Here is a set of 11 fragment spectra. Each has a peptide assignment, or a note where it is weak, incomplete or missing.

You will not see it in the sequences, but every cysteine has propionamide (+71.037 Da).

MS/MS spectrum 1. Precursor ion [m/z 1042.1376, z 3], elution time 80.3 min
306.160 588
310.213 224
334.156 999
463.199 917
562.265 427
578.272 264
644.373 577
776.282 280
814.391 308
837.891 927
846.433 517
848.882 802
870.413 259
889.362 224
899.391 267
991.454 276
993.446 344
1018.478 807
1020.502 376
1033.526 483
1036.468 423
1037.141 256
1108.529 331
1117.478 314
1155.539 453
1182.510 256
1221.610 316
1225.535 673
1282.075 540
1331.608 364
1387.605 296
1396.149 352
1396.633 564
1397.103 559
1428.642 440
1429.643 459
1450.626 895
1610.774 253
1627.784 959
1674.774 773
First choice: FWEVISDEHGIDPTGTYHGDSDLQLDR, carrying a sodium ion in place of a proton (+21.982 Da) at an undetermined site
Reliability: 0.40
Also possible: something unlisted (0.60)
Marked peaks:
306.160 588 a2
310.213 224 unassigned
334.156 999 b2
463.199 917 b3
562.265 427 b4
578.272 264 y10++
644.373 577 y5
776.282 280 unassigned
814.391 308 unassigned
837.891 927 y15++
846.433 517 y7
848.882 802 unassigned
870.413 259 unassigned
889.362 224 unassigned
899.391 267 unassigned
991.454 276 y18++
993.446 344 unassigned
1018.478 807 y9
1020.502 376 unassigned
1033.526 483 unassigned
1036.468 423 precursor-NH3+++
1037.141 256 unassigned
1108.529 331 unassigned
1117.478 314 unassigned
1155.539 453 y10
1182.510 256 unassigned
1221.610 316 unassigned
1225.535 673 y22++
1282.075 540 y23++
1331.608 364 y24++
1387.605 296 y25-NH3++
1396.149 352 unassigned
1396.633 564 unassigned
1397.103 559 unassigned
1428.642 440 unassigned
1429.643 459 unassigned
1450.626 895 b12
1610.774 253 unassigned
1627.784 959 unassigned
1674.774 773 y15

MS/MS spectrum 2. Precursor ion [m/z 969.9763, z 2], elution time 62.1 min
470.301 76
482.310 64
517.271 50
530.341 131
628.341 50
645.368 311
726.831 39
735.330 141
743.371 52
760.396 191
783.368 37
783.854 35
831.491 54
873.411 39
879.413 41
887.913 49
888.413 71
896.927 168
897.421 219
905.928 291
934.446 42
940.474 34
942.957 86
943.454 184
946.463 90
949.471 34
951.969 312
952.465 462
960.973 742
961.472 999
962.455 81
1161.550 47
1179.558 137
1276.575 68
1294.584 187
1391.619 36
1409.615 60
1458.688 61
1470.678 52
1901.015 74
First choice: KILDSVGIEADDDRLNK with a calcium ion in place of two protons (+37.947 Da); the site is not settled
Reliability: 0.90
Marked peaks:
470.301 76 b4
482.310 64 unassigned
517.271 50 unassigned
530.341 131 y4
628.341 50 y5-NH3
645.368 311 y5
726.831 39 unassigned
735.330 141 y13++
743.371 52 y6-NH3
760.396 191 y6
783.368 37 b14++
783.854 35 unassigned
831.491 54 unassigned
873.411 39 unassigned
879.413 41 unassigned
887.913 49 b16-H2O++
888.413 71 b16-NH3++
896.927 168 b16++
897.421 219 y16-NH3++
905.928 291 y16++
934.446 42 unassigned
940.474 34 unassigned
942.957 86 unassigned
943.454 184 unassigned
946.463 90 y8
949.471 34 unassigned
951.969 312 unassigned
952.465 462 unassigned
960.973 742 precursor-H2O++
961.472 999 precursor-NH3++
962.455 81 unassigned
1161.550 47 b11-H2O
1179.558 137 b11
1276.575 68 b12-H2O
1294.584 187 b12
1391.619 36 unassigned
1409.615 60 b13
1458.688 61 unassigned
1470.678 52 unassigned
1901.015 74 unassigned

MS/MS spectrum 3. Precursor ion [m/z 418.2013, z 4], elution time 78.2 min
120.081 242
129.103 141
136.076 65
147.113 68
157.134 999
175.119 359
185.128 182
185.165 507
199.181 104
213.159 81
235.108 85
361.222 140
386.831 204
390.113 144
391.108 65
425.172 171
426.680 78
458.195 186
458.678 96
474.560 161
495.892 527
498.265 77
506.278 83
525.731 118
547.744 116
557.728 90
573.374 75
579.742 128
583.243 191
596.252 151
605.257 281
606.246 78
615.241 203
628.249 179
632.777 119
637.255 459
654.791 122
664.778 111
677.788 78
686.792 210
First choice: AILVDLEPGTM(ox)DSVR plus a calcium ion in place of two protons (+37.947 Da), site not determined
Reliability: 0.35
Also possible: something unlisted (0.65)
Marked peaks:
120.081 242 unassigned
129.103 141 unassigned
136.076 65 unassigned
147.113 68 unassigned
157.134 999 a2
175.119 359 y1
185.128 182 b2
185.165 507 unassigned
199.181 104 unassigned
213.159 81 unassigned
235.108 85 unassigned
361.222 140 y3
386.831 204 unassigned
390.113 144 unassigned
391.108 65 unassigned
425.172 171 unassigned
426.680 78 unassigned
458.195 186 unassigned
458.678 96 unassigned
474.560 161 unassigned
495.892 527 unassigned
498.265 77 unassigned
506.278 83 unassigned
525.731 118 unassigned
547.744 116 y10-CH4SO++
557.728 90 unassigned
573.374 75 unassigned
579.742 128 y10++
583.243 191 unassigned
596.252 151 unassigned
605.257 281 y11-CH4SO++
606.246 78 unassigned
615.241 203 unassigned
628.249 179 y11-H2O++
632.777 119 unassigned
637.255 459 y11++
654.791 122 y12-CH4SO++
664.778 111 unassigned
677.788 78 y12-H2O++
686.792 210 y12++

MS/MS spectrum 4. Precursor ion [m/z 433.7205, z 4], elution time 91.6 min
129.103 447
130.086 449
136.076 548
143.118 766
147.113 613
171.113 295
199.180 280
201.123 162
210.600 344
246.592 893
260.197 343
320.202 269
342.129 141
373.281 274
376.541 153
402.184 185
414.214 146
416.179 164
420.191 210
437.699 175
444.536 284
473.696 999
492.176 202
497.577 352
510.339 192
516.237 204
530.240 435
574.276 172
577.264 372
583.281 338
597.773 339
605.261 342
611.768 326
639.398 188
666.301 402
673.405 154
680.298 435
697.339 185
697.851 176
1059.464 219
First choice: GLAPDLPEDLYHLIK, carrying a calcium ion in place of two protons (+37.947 Da) at an undetermined site
Reliability: 0.90
Marked peaks:
129.103 447 y1-H2O
130.086 449 y1-NH3
136.076 548 Y immonium
143.118 766 a2
147.113 613 y1
171.113 295 b2
199.180 280 unassigned
201.123 162 unassigned
210.600 344 unassigned
246.592 893 unassigned
260.197 343 y2
320.202 269 unassigned
342.129 141 PED internal
373.281 274 y3
376.541 153 y9+++
402.184 185 unassigned
414.214 146 LYH internal
416.179 164 unassigned
420.191 210 unassigned
437.699 175 unassigned
444.536 284 unassigned
473.696 999 unassigned
492.176 202 b5
497.577 352 y12+++
510.339 192 y4
516.237 204 unassigned
530.240 435 unassigned
574.276 172 unassigned
577.264 372 a6
583.281 338 unassigned
597.773 339 unassigned
605.261 342 b6
611.768 326 unassigned
639.398 188 unassigned
666.301 402 unassigned
673.405 154 y5
680.298 435 b12++
697.339 185 y11++
697.851 176 unassigned
1059.464 219 b10

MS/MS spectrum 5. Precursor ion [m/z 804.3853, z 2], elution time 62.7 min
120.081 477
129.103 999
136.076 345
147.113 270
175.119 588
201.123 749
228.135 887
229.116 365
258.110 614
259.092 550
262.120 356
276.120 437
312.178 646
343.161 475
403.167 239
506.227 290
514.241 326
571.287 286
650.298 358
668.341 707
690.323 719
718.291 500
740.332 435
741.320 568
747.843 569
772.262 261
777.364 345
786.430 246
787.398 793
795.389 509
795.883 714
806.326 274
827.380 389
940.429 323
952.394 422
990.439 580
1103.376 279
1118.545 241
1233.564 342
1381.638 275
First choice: unassigned

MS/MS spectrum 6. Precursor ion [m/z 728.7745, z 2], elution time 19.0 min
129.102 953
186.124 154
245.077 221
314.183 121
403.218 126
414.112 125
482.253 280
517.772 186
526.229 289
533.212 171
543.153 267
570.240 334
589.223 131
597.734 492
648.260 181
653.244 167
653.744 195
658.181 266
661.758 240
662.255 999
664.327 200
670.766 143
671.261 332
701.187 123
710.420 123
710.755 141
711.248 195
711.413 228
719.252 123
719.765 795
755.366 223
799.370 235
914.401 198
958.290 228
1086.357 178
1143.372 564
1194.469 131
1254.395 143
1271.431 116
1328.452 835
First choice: KGQGGAGAGDDEEED + a sodium ion in place of a proton (+21.982 Da) (site open)
Reliability: 0.90
Marked peaks:
129.102 953 unassigned
186.124 154 b2
245.077 221 y2-H2O
314.183 121 b3
403.218 126 unassigned
414.112 125 y3
482.253 280 unassigned
517.772 186 unassigned
526.229 289 unassigned
533.212 171 unassigned
543.153 267 y4
570.240 334 unassigned
589.223 131 b13-NH3++
597.734 492 b13++
648.260 181 unassigned
653.244 167 unassigned
653.744 195 b14-NH3++
658.181 266 y5
661.758 240 unassigned
662.255 999 b14++
664.327 200 unassigned
670.766 143 unassigned
671.261 332 unassigned
701.187 123 unassigned
710.420 123 unassigned
710.755 141 unassigned
711.248 195 unassigned
711.413 228 unassigned
719.252 123 unassigned
719.765 795 precursor-H2O++
755.366 223 unassigned
799.370 235 b10
914.401 198 b11
958.290 228 y9
1086.357 178 y11
1143.372 564 y12
1194.469 131 b13
1254.395 143 y13-NH3
1271.431 116 y13
1328.452 835 y14

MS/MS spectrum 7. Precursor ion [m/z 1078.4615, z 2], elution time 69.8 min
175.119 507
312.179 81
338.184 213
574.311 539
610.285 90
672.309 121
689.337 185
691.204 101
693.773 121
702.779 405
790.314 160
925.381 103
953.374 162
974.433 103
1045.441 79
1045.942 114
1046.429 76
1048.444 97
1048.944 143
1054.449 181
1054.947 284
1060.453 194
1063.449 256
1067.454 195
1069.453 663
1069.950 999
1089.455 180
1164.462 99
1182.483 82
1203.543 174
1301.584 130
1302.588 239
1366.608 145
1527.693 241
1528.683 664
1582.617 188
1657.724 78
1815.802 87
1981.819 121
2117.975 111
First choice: FVINYDYPNSSEDYVHR and a potassium ion in place of a proton (+37.956 Da), position not fixed by the fragments
Reliability: 0.40
Also possible: something unlisted (0.60)
Marked peaks:
175.119 507 y1
312.179 81 y2
338.184 213 unassigned
574.311 539 y4
610.285 90 unassigned
672.309 121 y5-NH3
689.337 185 y5
691.204 101 unassigned
693.773 121 unassigned
702.779 405 unassigned
790.314 160 b6
925.381 103 a7
953.374 162 b7
974.433 103 y8-H2O
1045.441 79 unassigned
1045.942 114 unassigned
1046.429 76 unassigned
1048.444 97 unassigned
1048.944 143 unassigned
1054.449 181 unassigned
1054.947 284 unassigned
1060.453 194 unassigned
1063.449 256 unassigned
1067.454 195 unassigned
1069.453 663 precursor-H2O++
1069.950 999 precursor-NH3++
1089.455 180 y9-NH3
1164.462 99 b9
1182.483 82 unassigned
1203.543 174 y10
1301.584 130 unassigned
1302.588 239 unassigned
1366.608 145 y11
1527.693 241 unassigned
1528.683 664 unassigned
1582.617 188 b13
1657.724 78 unassigned
1815.802 87 unassigned
1981.819 121 b16
2117.975 111 unassigned

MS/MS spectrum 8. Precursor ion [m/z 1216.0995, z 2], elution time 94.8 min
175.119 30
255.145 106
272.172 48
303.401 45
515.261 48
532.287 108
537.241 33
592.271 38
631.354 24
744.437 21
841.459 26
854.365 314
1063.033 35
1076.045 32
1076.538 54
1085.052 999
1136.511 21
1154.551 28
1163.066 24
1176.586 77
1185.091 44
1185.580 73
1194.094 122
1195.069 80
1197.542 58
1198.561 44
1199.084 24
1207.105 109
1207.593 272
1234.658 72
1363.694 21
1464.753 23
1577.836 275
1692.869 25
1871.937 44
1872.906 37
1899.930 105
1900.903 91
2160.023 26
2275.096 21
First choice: FDGALNVDLTEFQTNLVPYPR and a sodium ion in place of a proton (+21.982 Da), position not fixed by the fragments
Reliability: 0.90
Marked peaks:
175.119 30 y1
255.145 106 y2-NH3
272.172 48 y2
303.401 45 unassigned
515.261 48 y4-NH3
532.287 108 y4
537.241 33 unassigned
592.271 38 unassigned
631.354 24 y5
744.437 21 y6
841.459 26 y7-NH3
854.365 314 b8
1063.033 35 unassigned
1076.045 32 unassigned
1076.538 54 unassigned
1085.052 999 unassigned
1136.511 21 unassigned
1154.551 28 unassigned
1163.066 24 unassigned
1176.586 77 unassigned
1185.091 44 unassigned
1185.580 73 unassigned
1194.094 122 unassigned
1195.069 80 unassigned
1197.542 58 b11
1198.561 44 unassigned
1199.084 24 unassigned
1207.105 109 precursor-H2O++
1207.593 272 precursor-NH3++
1234.658 72 y10
1363.694 21 y11
1464.753 23 y12
1577.836 275 y13
1692.869 25 y14
1871.937 44 unassigned
1872.906 37 unassigned
1899.930 105 b17
1900.903 91 unassigned
2160.023 26 b19
2275.096 21 unassigned

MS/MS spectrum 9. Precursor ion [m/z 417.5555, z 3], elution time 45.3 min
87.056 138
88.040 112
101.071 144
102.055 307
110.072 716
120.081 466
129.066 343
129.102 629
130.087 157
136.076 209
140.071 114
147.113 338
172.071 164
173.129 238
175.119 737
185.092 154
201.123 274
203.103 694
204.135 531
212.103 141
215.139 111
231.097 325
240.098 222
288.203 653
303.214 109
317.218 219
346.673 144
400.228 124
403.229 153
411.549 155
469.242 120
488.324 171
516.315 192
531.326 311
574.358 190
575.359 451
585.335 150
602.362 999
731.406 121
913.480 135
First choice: HTVD(-h2o)DGLDIRK
Reliability: 0.20
Also possible: HTVDD(-h2o)GLDIRK (0.15); something unlisted (0.65)
Marked peaks (first sequence):
87.056 138 unassigned
88.040 112 D immonium
101.071 144 unassigned
102.055 307 unassigned
110.072 716 H immonium
120.081 466 unassigned
129.066 343 unassigned
129.102 629 y1-H2O
130.087 157 y1-NH3
136.076 209 unassigned
140.071 114 unassigned
147.113 338 y1
172.071 164 unassigned
173.129 238 unassigned
175.119 737 unassigned
185.092 154 unassigned
201.123 274 unassigned
203.103 694 unassigned
204.135 531 unassigned
212.103 141 unassigned
215.139 111 unassigned
231.097 325 unassigned
240.098 222 unassigned
288.203 653 unassigned
303.214 109 y2
317.218 219 unassigned
346.673 144 unassigned
400.228 124 unassigned
403.229 153 unassigned
411.549 155 precursor-H2O+++
469.242 120 unassigned
488.324 171 unassigned
516.315 192 unassigned
531.326 311 y4
574.358 190 unassigned
575.359 451 unassigned
585.335 150 unassigned
602.362 999 unassigned
731.406 121 unassigned
913.480 135 y8

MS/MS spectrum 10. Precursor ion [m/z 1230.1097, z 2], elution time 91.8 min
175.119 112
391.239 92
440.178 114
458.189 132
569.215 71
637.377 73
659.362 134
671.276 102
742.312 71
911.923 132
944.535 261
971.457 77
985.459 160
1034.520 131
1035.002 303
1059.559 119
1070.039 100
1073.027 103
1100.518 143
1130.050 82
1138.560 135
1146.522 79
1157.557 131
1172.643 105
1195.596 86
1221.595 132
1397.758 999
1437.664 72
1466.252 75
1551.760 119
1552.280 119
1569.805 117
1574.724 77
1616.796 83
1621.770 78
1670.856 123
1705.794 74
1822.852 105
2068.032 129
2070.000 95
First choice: SINPLGGFVHYGEVTNDFVMLK + a sodium ion in place of a proton (+21.982 Da) (site open)
Reliability: 0.40
Also possible: something unlisted (0.60)
Marked peaks:
175.119 112 unassigned
391.239 92 y3
440.178 114 unassigned
458.189 132 unassigned
569.215 71 unassigned
637.377 73 y5
659.362 134 unassigned
671.276 102 unassigned
742.312 71 unassigned
911.923 132 b17++
944.535 261 unassigned
971.457 77 y8-H2O
985.459 160 b18++
1034.520 131 unassigned
1035.002 303 b19++
1059.559 119 unassigned
1070.039 100 unassigned
1073.027 103 y19++
1100.518 143 b20++
1130.050 82 y20++
1138.560 135 unassigned
1146.522 79 unassigned
1157.557 131 unassigned
1172.643 105 unassigned
1195.596 86 unassigned
1221.595 132 precursor-NH3++
1397.758 999 unassigned
1437.664 72 y12
1466.252 75 unassigned
1551.760 119 unassigned
1552.280 119 unassigned
1569.805 117 unassigned
1574.724 77 y13
1616.796 83 unassigned
1621.770 78 unassigned
1670.856 123 unassigned
1705.794 74 unassigned
1822.852 105 b17
2068.032 129 unassigned
2070.000 95 unassigned

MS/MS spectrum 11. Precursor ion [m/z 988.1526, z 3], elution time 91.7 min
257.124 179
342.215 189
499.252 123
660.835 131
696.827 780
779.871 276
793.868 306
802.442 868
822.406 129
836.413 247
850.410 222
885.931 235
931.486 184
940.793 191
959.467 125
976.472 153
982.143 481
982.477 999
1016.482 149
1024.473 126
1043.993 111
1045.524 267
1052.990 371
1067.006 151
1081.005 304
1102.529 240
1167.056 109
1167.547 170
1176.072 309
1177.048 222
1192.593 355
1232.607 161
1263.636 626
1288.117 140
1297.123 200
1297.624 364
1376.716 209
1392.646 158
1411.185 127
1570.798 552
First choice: AAGGIELFVGGIGPDGHIAFNEPGSSLVSR, carrying a calcium ion in place of two protons (+37.947 Da) at an undetermined site
Reliability: 0.40
Also possible: something unlisted (0.60)
Marked peaks:
257.124 179 b4
342.215 189 unassigned
499.252 123 b6
660.835 131 unassigned
696.827 780 unassigned
779.871 276 unassigned
793.868 306 b17++
802.442 868 y8
822.406 129 unassigned
836.413 247 unassigned
850.410 222 b18++
885.931 235 b19++
931.486 184 y9
940.793 191 y28+++
959.467 125 b20++
976.472 153 unassigned
982.143 481 precursor-H2O+++
982.477 999 precursor-NH3+++
1016.482 149 b21++
1024.473 126 y20++
1043.993 111 y21-H2O++
1045.524 267 y10
1052.990 371 y21++
1067.006 151 unassigned
1081.005 304 b22++
1102.529 240 y22++
1167.056 109 y23-H2O++
1167.547 170 y23-NH3++
1176.072 309 unassigned
1177.048 222 unassigned
1192.593 355 y11
1232.607 161 y24++
1263.636 626 y12
1288.117 140 y25-H2O++
1297.123 200 y25++
1297.624 364 y25++ isotope
1376.716 209 y13
1392.646 158 b15
1411.185 127 unassigned
1570.798 552 y15

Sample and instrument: The sample is from Homo sapiens. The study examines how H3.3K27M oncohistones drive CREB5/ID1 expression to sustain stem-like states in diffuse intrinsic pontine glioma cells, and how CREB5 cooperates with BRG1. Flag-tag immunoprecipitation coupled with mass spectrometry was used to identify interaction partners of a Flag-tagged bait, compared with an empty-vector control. Sample details: material: anti-Flag immunoprecipitate from whole-cell lysate; extract: Flag affinity pull-down, SDS-PAGE gel bands. The protease here was trypsin. Recorded with HCD fragmentation (instrument: Q Exactive HF).